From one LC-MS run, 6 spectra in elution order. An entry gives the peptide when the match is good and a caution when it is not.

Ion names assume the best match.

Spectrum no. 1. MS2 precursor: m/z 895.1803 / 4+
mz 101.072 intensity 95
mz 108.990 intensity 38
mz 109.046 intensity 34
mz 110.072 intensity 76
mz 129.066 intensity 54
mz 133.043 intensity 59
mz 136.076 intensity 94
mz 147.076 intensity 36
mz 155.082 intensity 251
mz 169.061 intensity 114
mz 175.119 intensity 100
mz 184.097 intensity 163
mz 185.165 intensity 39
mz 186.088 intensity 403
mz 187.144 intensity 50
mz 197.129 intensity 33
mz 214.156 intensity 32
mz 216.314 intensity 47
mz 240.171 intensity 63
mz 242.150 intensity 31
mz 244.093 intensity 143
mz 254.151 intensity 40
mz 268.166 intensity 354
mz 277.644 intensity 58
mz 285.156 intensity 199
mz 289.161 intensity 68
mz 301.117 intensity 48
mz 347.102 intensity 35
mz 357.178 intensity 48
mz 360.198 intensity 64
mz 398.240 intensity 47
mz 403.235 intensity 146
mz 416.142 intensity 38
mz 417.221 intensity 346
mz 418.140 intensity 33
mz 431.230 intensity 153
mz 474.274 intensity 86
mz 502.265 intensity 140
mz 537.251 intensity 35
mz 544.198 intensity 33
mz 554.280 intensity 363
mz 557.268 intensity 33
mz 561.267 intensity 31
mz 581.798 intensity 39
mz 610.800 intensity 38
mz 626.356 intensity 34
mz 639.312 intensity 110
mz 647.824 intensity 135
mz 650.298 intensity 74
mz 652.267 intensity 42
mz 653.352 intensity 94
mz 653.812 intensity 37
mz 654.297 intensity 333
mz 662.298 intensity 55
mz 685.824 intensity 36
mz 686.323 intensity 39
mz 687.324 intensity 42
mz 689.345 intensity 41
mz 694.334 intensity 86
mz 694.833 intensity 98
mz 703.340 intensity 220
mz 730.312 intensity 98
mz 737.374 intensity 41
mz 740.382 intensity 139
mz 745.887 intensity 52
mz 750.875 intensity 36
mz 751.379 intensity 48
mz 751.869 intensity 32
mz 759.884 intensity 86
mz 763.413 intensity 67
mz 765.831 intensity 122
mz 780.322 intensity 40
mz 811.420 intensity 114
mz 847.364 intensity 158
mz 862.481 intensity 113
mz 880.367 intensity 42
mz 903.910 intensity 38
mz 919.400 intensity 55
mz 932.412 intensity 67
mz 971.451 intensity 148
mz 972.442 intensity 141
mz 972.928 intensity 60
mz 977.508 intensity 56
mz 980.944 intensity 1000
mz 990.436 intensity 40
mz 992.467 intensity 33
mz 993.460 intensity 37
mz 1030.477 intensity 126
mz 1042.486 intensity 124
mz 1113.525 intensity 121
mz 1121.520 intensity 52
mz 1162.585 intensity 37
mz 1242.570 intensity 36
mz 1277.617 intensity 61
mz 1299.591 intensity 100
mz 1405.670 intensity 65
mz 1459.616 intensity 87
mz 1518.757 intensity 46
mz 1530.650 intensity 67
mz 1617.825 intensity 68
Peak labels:
175.119: y1
289.161: y2
360.198: y3
417.221: y4
554.280: y5
277.644: y5 2+
653.352: y6
740.382: y7
811.420: y8
971.451: y9
1042.486: y10
1113.525: y11
557.268: y11 2+
1242.570: y12
1299.591: y13
650.298: y13 2+
1459.616: y14
730.312: y14 2+
1530.650: y15
765.831: y15 2+
847.364: y16 2+
903.910: y17 2+
932.412: y18 2+
980.944: y19 2+
654.297: y19 3+
1030.477: y20 2+
687.324: y20 3+
186.088: b2
285.156: b3
398.240: b4
626.356: b5
763.413: b6
862.481: b7
977.508: b8
1162.585: b10
581.798: b10 2+
1277.617: b11
639.312: b11 2+
1405.670: b12
703.340: b12 2+
1518.757: b13
759.884: b13 2+
1617.825: b14
537.251: y5-NH3
169.061: b2-NH3
694.334: b12-H2O 2+
694.833: b12-NH3 2+
750.875: b13-H2O 2+
129.066: internal GA
155.082: internal PG
197.129: internal VP
214.156: internal QI-CO
242.150: internal QI
244.093: internal QD
254.151: internal VPG
268.166: internal PGL
301.117: internal N[Deamidated]GQ
347.102: internal C[Carbamidomethyl]GE
357.178: internal DQI
416.142: internal N[Deamidated]GQD
418.140: internal AC[Carbamidomethyl]GE
431.230: internal PGLY
502.265: internal PGLYA
662.298: internal PGLYAC[Carbamidomethyl]
101.072: immonium Q
110.072: immonium H
133.043: immonium C(cam)
136.076: immonium Y
751.379: b13-H2O 2+ 13C
Potential peptides:
1. GQVLK[Succinyl]HVN[Deamidated]GQDQIVPGLYAC[Carbamidomethyl]GEAAC[Carbamidomethyl]ASVHGANR, probability 90%
PTMs: succinylation on K5, deamidation on N8, carbamidomethylation on C20 and carbamidomethylation on C25
Species: Mus musculus
Precursor neutral mass: 3576.692 Da

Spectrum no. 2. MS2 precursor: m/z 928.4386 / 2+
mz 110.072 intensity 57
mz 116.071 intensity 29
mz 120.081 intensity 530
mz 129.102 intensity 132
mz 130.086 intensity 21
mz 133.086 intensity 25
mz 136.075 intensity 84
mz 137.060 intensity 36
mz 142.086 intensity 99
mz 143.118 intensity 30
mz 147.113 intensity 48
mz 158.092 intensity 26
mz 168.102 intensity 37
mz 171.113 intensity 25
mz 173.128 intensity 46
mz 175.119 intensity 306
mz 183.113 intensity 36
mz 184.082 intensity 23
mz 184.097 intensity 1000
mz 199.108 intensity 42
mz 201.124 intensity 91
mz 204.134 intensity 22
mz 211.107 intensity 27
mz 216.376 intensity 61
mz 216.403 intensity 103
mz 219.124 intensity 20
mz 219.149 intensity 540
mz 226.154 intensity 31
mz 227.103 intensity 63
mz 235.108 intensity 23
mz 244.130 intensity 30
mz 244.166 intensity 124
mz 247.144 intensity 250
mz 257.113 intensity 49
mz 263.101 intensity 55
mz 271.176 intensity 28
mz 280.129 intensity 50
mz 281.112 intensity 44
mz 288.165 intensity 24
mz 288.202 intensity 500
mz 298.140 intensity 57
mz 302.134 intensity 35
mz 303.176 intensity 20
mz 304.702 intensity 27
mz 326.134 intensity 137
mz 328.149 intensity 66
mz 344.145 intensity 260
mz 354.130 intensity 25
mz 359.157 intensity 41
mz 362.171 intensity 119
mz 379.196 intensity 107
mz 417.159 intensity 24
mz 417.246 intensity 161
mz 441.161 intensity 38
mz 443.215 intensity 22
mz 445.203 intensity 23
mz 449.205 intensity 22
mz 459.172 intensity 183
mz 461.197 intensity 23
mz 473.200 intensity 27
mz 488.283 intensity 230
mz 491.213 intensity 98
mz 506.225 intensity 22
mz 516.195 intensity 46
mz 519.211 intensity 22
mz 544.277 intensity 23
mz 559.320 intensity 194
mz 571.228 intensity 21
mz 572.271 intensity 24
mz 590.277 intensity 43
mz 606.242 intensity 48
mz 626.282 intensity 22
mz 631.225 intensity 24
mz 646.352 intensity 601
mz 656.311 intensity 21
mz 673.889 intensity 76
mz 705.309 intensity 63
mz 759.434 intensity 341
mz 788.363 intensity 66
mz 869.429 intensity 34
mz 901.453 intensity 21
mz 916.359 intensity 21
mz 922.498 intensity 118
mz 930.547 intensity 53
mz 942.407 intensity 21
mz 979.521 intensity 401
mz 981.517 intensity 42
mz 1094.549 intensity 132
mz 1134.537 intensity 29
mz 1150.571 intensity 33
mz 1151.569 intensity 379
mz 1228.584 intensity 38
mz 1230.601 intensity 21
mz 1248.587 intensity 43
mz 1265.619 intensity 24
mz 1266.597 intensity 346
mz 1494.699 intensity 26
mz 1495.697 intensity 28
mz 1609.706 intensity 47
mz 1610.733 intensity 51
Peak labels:
175.119: y1
288.202: y2
417.246: y3
488.283: y4
559.320: y5
646.352: y6
759.434: y7
922.498: y8
979.521: y9
1094.549: y10
1151.569: y11
1266.597: y12
1494.699: y13
247.144: b2
362.171: b3
590.277: b4
705.309: b5
158.092: y1-NH3
271.176: y2-NH3
1134.537: y11-NH3
1248.587: y12-H2O
572.271: b4-H2O
219.149: a2
173.128: internal IS-CO
183.113: internal IS-H2O
201.124: internal IS
235.108: internal FD-CO
263.101: internal FD
344.145: internal DK[Succinyl]
359.157: internal SAAE
449.205: internal N[Deamidated]GYI
459.172: internal DK[Succinyl]D
491.213: internal FDK[Succinyl]
516.195: internal DK[Succinyl]DG
606.242: internal FDK[Succinyl]D
120.081: immonium F
136.075: immonium Y
1495.697: y13 13C
Potential peptides:
1. VFDK[Succinyl]DGN[Deamidated]GYISAAELR, probability 90%
PTMs: succinylation on K4 and deamidation on N7
Precursor neutral mass: 1854.863 Da

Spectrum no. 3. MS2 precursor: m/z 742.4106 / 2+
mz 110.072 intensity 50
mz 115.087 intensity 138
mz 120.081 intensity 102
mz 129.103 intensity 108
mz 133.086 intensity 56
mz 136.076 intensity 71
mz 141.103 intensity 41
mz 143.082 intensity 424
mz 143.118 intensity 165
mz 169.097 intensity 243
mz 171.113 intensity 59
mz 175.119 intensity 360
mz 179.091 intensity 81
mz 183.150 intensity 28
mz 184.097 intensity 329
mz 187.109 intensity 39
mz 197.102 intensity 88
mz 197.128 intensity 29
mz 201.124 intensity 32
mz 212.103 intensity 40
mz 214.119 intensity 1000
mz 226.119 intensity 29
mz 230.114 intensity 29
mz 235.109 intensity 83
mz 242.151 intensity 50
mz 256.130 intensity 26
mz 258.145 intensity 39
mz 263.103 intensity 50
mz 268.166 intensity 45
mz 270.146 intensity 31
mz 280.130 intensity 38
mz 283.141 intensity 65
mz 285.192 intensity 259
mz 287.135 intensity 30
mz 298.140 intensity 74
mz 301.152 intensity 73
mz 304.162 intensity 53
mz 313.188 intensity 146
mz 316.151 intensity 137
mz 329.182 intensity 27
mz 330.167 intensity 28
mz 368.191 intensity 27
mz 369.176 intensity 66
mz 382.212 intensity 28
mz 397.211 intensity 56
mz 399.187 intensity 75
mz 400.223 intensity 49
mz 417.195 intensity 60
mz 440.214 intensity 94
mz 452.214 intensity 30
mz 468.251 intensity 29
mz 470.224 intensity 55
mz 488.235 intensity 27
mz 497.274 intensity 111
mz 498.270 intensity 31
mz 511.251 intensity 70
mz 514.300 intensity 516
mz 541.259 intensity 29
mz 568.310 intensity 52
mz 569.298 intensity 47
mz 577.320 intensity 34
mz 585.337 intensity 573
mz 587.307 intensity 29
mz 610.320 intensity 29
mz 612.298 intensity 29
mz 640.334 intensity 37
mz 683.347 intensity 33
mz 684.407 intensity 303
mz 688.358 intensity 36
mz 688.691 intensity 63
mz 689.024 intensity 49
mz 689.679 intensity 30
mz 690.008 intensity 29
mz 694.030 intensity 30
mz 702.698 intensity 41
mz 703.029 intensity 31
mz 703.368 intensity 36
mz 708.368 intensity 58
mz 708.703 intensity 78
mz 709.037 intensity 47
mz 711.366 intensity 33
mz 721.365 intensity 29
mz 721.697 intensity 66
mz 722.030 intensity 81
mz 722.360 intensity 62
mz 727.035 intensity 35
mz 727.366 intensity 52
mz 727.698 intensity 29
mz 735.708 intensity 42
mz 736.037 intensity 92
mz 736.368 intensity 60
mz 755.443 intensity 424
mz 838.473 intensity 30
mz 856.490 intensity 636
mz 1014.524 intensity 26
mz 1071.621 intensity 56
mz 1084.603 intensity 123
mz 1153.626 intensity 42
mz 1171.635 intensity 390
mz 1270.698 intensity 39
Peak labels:
175.119: y1
304.162: y2
514.300: y4
585.337: y5
684.407: y6
755.443: y7
856.490: y8
1084.603: y9
1171.635: y10
1270.698: y11
143.082: b2
214.119: b3
313.188: b4
400.223: b5
287.135: y2-NH3
497.274: y4-NH3
568.310: y5-NH3
838.473: y8-H2O
1153.626: y10-H2O
577.320: y10-H2O 2+
382.212: b5-H2O
610.320: b6-H2O
711.366: b7-H2O
115.087: a2
285.192: a4
141.103: internal AP-CO
143.118: internal AV-CO
169.097: internal AP
171.113: internal AV
187.109: internal VS
242.151: internal AAV
258.145: internal AVS
268.166: internal VAP
298.140: internal SK[Succinyl]-H2O
316.151: internal SK[Succinyl]
329.182: internal AAVS
330.167: internal K[Succinyl]T
488.235: internal SK[Succinyl]TA
Potential peptides:
1. AAAVSK[Succinyl]TAVAPIER, probability 90%
PTMs: succinylation on K6
Precursor neutral mass: 1482.807 Da

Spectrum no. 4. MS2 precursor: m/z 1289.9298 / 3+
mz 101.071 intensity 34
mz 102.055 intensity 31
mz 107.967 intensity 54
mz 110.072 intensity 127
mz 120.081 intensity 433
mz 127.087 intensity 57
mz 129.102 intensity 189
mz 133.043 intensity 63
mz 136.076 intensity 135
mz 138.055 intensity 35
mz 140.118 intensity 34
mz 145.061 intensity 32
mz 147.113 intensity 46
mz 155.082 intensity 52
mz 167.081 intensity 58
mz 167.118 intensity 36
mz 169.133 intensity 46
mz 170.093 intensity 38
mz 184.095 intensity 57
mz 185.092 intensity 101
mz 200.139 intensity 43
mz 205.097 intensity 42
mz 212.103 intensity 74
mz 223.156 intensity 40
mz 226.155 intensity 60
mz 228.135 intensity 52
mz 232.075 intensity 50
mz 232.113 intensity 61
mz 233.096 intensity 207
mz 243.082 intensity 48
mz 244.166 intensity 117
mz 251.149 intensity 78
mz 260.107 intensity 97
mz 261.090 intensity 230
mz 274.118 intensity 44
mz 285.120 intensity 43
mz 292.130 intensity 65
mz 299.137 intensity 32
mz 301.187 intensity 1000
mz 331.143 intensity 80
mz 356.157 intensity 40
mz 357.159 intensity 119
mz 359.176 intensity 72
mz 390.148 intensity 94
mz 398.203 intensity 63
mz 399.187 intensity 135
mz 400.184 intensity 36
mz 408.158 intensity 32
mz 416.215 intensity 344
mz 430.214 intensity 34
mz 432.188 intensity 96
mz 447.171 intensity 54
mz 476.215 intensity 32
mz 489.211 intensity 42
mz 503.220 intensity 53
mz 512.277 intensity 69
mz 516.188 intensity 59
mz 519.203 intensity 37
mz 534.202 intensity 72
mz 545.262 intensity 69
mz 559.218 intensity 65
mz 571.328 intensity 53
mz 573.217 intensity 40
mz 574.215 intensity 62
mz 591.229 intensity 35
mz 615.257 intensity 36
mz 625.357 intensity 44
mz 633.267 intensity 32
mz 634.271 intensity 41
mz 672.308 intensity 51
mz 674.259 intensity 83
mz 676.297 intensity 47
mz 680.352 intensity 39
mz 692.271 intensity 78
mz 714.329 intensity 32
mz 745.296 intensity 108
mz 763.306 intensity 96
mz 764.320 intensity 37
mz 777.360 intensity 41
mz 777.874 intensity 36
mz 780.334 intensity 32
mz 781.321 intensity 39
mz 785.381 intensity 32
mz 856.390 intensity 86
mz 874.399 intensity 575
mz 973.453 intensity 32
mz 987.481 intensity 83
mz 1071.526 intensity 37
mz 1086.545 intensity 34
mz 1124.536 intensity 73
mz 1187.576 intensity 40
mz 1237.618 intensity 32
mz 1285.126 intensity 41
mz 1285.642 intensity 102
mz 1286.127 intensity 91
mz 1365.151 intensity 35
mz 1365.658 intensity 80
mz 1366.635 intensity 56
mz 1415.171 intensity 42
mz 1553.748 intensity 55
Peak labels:
147.113: y1
244.166: y2
301.187: y3
416.215: y4
545.262: y5
676.297: y6
874.399: y8
987.481: y9
1124.536: y10
1237.618: y11
1553.748: y14
1285.126: y22 2+
1365.151: y23 2+
261.090: b2
408.158: b3
781.321: b8
129.102: y1-H2O
226.155: y2-H2O
398.203: y4-H2O
399.187: y4-NH3
856.390: y8-H2O
243.082: b2-H2O
390.148: b3-H2O
447.171: b4-H2O
534.202: b5-H2O
591.229: b6-H2O
692.271: b7-H2O
763.306: b8-H2O
102.055: a1
233.096: a2
127.087: internal GP-CO
145.061: internal GS
155.082: internal GP
205.097: internal FG
223.156: internal LH-CO
232.075: internal AC[Carbamidomethyl]
232.113: internal C[Carbamidomethyl]V-CO
251.149: internal LH
260.107: internal C[Carbamidomethyl]V
274.118: internal FGS-H2O
292.130: internal FGS
331.143: internal AC[Carbamidomethyl]V
357.159: internal VC[Carbamidomethyl]P
359.176: internal C[Carbamidomethyl]VV
430.214: internal AC[Carbamidomethyl]VV
432.188: internal TAC[Carbamidomethyl]V
519.203: internal C[Carbamidomethyl]VVC[Carbamidomethyl]
574.215: internal PTMEN[Deamidated]
625.357: internal PVSDIL
101.071: immonium Q
110.072: immonium H
120.081: immonium F
133.043: immonium C(cam)
136.076: immonium Y
1365.658: y23 2+ 13C
Potential peptides:
1. EMFGSGTAC[Carbamidomethyl]VVC[Carbamidomethyl]PVSDILYK[Succinyl]GQMLHIPTMEN[Deamidated]GPK, probability 40%
Precursor neutral mass: 3866.768 Da

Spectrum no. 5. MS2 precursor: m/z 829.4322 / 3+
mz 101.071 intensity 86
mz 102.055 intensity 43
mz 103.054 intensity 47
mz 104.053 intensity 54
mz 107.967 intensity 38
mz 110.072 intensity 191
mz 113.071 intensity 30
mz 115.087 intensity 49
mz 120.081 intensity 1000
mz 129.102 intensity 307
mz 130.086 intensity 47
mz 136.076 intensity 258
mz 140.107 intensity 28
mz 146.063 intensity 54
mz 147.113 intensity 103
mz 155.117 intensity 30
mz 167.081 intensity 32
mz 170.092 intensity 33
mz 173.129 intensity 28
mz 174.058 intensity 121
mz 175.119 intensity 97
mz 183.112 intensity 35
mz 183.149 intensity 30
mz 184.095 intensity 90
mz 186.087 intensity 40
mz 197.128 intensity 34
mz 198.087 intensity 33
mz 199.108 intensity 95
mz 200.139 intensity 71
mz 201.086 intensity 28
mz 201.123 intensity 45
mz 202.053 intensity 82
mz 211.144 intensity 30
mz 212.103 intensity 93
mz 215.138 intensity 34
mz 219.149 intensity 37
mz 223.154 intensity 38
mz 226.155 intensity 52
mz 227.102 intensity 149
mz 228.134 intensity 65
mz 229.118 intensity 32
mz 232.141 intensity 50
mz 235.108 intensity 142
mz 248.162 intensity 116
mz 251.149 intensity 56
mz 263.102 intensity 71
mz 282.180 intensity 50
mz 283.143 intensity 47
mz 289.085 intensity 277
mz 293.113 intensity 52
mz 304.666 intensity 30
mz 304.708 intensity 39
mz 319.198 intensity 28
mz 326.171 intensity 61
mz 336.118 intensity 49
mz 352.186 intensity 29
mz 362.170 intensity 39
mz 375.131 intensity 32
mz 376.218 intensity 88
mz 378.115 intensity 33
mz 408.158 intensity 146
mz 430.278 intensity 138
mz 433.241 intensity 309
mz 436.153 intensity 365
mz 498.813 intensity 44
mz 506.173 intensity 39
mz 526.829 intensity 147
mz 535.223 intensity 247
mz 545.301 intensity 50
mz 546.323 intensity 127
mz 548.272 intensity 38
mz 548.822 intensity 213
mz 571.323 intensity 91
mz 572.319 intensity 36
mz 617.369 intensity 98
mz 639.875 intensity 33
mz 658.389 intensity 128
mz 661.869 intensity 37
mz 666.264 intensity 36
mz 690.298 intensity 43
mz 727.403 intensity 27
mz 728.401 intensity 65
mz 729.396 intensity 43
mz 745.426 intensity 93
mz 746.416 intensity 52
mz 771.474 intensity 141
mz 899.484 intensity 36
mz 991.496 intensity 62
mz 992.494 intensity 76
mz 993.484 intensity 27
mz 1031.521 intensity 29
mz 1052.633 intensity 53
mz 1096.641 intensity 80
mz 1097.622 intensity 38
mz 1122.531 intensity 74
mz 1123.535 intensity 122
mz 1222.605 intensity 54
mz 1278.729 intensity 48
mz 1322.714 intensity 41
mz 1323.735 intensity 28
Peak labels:
175.119: y1
430.278: y4
545.301: y5
658.389: y6
771.474: y7
1096.641: y9
548.822: y9 2+
661.869: y11 2+
728.401: y19 3+
102.055: immonium E
104.053: immonium M
136.076: immonium Y
Potential peptides:
1. GMN[Deamidated]TLVGYDLVPEPK[Succinyl]IIDAALR, probability 40%
Precursor neutral mass: 2485.275 Da

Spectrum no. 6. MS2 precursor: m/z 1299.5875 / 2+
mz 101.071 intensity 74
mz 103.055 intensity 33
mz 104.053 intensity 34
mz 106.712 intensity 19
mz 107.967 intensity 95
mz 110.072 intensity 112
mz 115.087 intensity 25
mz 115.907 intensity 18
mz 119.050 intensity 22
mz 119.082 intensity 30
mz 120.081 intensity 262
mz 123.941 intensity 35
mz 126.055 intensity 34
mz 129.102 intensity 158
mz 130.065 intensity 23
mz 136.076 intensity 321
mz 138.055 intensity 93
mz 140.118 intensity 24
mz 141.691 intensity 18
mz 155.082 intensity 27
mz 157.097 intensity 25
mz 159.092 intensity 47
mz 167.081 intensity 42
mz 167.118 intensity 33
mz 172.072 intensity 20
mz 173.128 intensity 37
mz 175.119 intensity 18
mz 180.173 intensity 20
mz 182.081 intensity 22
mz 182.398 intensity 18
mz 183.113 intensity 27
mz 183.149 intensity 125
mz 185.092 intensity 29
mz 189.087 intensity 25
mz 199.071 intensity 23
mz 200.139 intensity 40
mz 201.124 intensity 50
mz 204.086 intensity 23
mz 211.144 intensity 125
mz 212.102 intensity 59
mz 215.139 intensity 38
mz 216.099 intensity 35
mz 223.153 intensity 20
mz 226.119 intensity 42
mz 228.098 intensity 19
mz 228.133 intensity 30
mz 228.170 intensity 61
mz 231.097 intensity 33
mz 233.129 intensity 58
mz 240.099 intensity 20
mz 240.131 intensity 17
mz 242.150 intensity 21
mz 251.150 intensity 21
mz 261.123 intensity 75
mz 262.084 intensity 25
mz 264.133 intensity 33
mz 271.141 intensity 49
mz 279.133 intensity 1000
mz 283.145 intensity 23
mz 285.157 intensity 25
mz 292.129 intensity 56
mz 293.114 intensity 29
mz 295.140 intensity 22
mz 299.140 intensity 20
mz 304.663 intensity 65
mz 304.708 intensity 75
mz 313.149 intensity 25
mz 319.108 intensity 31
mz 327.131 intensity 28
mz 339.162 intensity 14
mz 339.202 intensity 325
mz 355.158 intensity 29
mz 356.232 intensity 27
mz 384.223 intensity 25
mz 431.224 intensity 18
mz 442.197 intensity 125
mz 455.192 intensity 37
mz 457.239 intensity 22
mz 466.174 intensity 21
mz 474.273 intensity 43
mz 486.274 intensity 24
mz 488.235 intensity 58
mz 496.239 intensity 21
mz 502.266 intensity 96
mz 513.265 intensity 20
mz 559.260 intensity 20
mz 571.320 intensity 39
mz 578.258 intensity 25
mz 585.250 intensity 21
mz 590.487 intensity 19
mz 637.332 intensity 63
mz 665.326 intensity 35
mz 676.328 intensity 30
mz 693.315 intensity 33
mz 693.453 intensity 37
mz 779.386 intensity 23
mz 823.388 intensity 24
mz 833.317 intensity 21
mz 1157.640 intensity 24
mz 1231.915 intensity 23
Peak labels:
182.081: y1
279.133: y2
442.197: y3
157.097: b2
271.141: b3
384.223: b4
513.265: b5
676.328: b6
823.388: b7
261.123: y2-H2O
496.239: b5-NH3
129.102: a2
285.157: internal GNI
339.202: internal PLQ
455.192: internal QYY
502.266: internal PLQY
665.326: internal PLQYY
101.071: immonium Q
104.053: immonium M
120.081: immonium F
136.076: immonium Y
Potential peptides:
1. VGNIEYFGMGGYYGFPLQYYPY, probability 90%
PTMs: none
Species: Mus musculus
Precursor neutral mass: 2597.160 Da

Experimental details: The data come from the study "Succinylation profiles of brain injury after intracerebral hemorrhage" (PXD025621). The sample is from Mus musculus. Sample conditions: strain: C57BL/6; material: brain tissue; treatment: sham (saline injection); time: 3 days after surgery; extract: succinyllysine-enriched peptides. The proteins were cleaved with trypsin. Fragment spectra were generated by HCD and measured on Q Exactive HF.